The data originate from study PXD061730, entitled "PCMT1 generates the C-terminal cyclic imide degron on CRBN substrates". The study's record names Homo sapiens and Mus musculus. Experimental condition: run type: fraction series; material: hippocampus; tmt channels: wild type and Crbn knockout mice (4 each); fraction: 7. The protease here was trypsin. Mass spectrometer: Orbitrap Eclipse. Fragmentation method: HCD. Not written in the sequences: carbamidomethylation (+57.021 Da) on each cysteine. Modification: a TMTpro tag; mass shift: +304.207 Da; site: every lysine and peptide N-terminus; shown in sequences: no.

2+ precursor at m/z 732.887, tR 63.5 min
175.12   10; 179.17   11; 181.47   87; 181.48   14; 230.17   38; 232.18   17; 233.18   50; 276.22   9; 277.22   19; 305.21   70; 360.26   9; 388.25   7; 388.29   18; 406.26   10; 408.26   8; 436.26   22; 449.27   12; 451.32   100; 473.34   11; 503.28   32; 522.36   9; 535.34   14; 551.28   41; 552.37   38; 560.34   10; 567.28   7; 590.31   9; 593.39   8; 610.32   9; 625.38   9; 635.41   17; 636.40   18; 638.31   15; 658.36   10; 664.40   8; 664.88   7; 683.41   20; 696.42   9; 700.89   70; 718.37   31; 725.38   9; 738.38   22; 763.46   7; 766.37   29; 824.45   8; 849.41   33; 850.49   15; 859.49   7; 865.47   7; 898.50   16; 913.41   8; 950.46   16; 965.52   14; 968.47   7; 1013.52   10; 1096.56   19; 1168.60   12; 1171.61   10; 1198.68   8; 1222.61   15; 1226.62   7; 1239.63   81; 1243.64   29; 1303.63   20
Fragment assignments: 451.32 y1 | 552.37 y2 | 436.26 b1 | 551.28 b2 | 638.31 b3 | 766.37 b4 | 913.41 b5 | 535.34 y2-NH3 | 635.41 y3-CH4SO | 763.46 y4-CH4SO | 850.49 y5-CH4SO | 965.52 y6-CH4SO | 849.41 b5-CH4SO | 950.46 b6-CH4SO | 408.26 a1 | 610.32 a3 | 738.38 a4 | 700.89 precursor-CH4SO^2 | 305.21 cleaved tag
Candidate sequences:
1. MDSQM(ox)TK | 75%
2. M(ox)DSQMTK | 25%
Positional isomers that this scan does not fully resolve.
Measured neutral mass: 1463.759 Da